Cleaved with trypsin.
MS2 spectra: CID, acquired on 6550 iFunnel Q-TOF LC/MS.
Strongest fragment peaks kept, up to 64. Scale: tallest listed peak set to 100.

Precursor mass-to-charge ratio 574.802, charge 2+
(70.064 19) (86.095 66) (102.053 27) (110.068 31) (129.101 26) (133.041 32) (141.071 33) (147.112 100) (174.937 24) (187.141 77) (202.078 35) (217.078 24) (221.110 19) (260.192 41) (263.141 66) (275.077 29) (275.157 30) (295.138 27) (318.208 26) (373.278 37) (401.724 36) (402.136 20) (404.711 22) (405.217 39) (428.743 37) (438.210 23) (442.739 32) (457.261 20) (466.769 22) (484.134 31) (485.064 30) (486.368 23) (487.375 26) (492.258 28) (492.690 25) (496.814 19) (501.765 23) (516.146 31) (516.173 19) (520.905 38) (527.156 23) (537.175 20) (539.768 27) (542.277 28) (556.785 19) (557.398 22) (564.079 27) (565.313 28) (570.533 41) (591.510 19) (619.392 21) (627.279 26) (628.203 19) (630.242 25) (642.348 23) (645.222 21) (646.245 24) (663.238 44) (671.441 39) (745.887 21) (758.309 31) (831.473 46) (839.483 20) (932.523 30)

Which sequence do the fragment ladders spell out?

Precursor m/z 574.802 at 2+ works out to 1147.589 Da neutral mass.

y series (read from the C-terminus; start 19.018, water plus a proton):
y1 147.112: +128.094 = K
y2 260.192: +113.080 = L/I
y3 373.278: +113.086 = L/I
y4 486.368: +113.090 = L/I
y5 557.398: +71.030 = A
y6 671.441: +114.043 = N
y7 831.473: +160.032 = C(+57.02)
y8 932.523: +101.050 = T
The whole peptide (MH+) lies 216.07 above the last y ion, matching maybe D + T, or E + S; order not shown

b-ion series, N-terminus onward, starting at 1.007 (a proton):
b2 217.078: +216.071 = maybe D + T, or E + S; order not shown
b 663.238: +446.160 = a gap, not read here

Sequence with mass gaps: <gap 216.071>TC[+57.0215]NALLLK. L is written for L/I.

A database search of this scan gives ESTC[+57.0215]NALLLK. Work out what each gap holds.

ES weighs 216.075, for the gap of 216.071.
Whole peptide: calculated 1147.591 Da, measured 1147.589.

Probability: 99%
Labelled peaks: Imm-L/I (86.095), a1 (102.053), y1-H2O (129.101), Imm-C(cam) (133.041), y1 (147.112), b2 (217.078), y2 (260.192), y3 (373.278), y8^2+ (466.769), y4 (486.368), y9-NH3^2+ (501.765), y5 (557.398), b6-H2O (645.222), b6 (663.238), y6 (671.441), b7-H2O (758.309), y7 (831.473), y8 (932.523)